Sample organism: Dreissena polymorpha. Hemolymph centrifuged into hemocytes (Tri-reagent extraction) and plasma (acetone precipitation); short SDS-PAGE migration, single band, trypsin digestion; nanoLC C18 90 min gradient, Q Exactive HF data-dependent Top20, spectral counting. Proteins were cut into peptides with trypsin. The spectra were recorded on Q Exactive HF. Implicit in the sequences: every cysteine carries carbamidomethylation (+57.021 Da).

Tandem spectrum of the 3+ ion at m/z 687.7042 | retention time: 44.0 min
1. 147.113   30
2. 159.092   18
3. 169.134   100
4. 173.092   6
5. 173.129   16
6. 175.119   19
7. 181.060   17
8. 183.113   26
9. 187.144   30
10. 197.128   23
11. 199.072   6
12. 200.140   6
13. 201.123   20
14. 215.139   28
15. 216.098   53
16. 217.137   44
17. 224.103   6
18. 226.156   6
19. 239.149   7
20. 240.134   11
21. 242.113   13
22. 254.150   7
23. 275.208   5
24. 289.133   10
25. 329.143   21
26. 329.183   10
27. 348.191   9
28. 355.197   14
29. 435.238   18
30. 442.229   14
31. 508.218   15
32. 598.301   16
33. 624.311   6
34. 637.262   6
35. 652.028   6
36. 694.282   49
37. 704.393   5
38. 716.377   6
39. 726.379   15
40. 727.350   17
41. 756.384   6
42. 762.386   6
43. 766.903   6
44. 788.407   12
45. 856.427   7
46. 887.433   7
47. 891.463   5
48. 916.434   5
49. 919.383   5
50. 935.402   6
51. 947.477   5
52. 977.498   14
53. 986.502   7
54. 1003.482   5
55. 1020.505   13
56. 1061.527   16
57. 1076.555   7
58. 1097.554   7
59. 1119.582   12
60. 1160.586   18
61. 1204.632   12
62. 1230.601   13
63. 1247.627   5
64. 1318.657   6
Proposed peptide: LSATITNIQVESSENK[+43.0058]RK, probability 35%; or something else, probability 65%
Fragment matches:
ion	m/z
y1	147.113
y7	891.463
y8	1020.505
y9	1119.582
y10	1247.627
y13++	788.407
b2	201.123
y8-NH3	1003.482
y10-NH3	1230.601
b2-H2O	183.113
b3-H2O	254.150
b4-H2O	355.197
a2	173.129